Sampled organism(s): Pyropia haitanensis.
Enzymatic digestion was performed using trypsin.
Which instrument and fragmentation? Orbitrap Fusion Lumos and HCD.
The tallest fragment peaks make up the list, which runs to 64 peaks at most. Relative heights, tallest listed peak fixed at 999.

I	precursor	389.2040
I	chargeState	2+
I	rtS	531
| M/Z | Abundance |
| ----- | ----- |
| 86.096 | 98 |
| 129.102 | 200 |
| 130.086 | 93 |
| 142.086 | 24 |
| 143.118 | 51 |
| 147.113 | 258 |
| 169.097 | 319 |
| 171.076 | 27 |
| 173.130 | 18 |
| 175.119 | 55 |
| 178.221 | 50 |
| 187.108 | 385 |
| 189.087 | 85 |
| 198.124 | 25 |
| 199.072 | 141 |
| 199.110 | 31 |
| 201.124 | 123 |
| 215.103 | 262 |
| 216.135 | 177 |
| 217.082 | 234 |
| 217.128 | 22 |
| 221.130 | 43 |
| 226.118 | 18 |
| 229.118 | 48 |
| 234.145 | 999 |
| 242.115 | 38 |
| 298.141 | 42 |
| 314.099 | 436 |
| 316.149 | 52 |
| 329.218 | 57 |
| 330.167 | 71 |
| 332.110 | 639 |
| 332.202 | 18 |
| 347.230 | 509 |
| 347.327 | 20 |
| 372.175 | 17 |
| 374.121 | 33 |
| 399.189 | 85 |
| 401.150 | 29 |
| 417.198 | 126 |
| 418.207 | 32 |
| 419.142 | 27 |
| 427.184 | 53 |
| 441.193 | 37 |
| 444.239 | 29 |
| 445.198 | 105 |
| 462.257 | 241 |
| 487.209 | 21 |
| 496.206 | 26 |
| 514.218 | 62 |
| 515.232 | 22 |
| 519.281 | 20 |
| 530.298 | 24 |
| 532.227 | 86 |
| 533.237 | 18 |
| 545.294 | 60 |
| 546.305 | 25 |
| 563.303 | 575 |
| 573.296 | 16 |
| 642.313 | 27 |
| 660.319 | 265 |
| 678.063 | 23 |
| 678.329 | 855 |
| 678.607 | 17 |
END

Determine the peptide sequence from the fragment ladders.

The precursor m/z of 389.2040 at charge 2+ translates to a neutral mass of 776.393 Da.

y ladder as read from the C-terminus, with water plus a proton (19.018) as the base:
y1 147.113: +128.095 = K
y2 234.145: +87.032 = S
y3 347.230: +113.085 = L/I
y4 462.257: +115.027 = D
y5 563.303: +101.046 = T
y6 678.329: +115.026 = D
Between the last y ion and the whole peptide (MH+): 99.07 = V

From a start of one proton (1.007), the b ions read from the N-terminal end:
b2 215.103: +214.096 = a mass that would fit D + V
b3 316.149: +101.046 = T

For the matched peptide, VDTDLSK, the calculated mass is 776.392 Da. The masses do not tell L from I, so that choice is not read from the ladders.

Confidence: very high, 99%
Explained peaks: y1 +K = 147.113; y2 +S = 234.145; y3 +L = 347.230; y4 +D = 462.257; y5 +T = 563.303; y6 +D = 678.329; b2 +VD = 215.103; b3 +T = 316.149; y1-H2O = 129.102; y1-NH3 = 130.086; y2-H2O = 216.135; y3-H2O = 329.218; y5-H2O = 545.294; y6-H2O = 660.319; b3-H2O = 298.141; a2 = 187.108; LS-CO internal = 173.130; DT-CO internal = 189.087; DT-H2O internal = 199.072; LS internal = 201.124; DT internal = 217.082; DL internal = 229.118; DTD-H2O internal = 314.099; TDL internal = 330.167; DTD internal = 332.110; TDLS internal = 417.198; imm(L/I) = 86.096